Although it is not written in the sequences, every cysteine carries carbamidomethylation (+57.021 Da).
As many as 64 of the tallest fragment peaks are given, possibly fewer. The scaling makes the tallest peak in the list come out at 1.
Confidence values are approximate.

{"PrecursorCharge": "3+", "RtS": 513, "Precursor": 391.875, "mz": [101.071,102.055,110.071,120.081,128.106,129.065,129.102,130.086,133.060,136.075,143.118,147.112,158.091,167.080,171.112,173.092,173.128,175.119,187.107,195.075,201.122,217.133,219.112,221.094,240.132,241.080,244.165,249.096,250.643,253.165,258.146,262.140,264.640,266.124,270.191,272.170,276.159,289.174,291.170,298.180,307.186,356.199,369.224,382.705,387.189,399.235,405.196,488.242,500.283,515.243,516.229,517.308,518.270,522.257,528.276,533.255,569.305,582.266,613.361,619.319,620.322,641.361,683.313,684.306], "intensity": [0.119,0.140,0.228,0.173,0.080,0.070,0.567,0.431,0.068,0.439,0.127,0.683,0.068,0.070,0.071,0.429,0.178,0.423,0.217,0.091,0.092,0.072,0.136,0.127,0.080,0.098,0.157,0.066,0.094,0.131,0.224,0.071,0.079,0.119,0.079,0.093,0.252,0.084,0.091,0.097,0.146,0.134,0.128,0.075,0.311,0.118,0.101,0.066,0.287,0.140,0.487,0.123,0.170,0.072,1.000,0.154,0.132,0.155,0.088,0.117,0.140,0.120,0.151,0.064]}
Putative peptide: IREEIQEEK
Assignment confidence: firm
Modifications: none
Elemental formula: C49H84N14O19
Calculated monoisotopic mass: 1172.6037 Da
Cleavages seen: 7 of 8
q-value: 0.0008
Observed mass: 1172.603 Da
Annotation: b(4) 528.276, y(1) 147.112, y(1)-H2O 129.102, y(4)-NH3 516.229, y(1)-NH3 130.086, y(3)-H2O 387.189, a(4) 500.283, y(2) 276.159, y(2)-H2O 258.146, y(4) 533.255, y(4)-H2O 515.243, E immonium 102.055, b(2)-NH3 253.165, b(5) 641.361, Q immonium 101.071, b(3) 399.235, y(3) 405.196, a(5) 613.361, b(4)(2+) 264.640, b(2) 270.191, y(8)-NH3(2+) 522.257

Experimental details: Sample species: Arabidopsis thaliana. The digest was prepared with trypsin. Peptides were fragmented with HCD and the spectra were recorded on LTQ.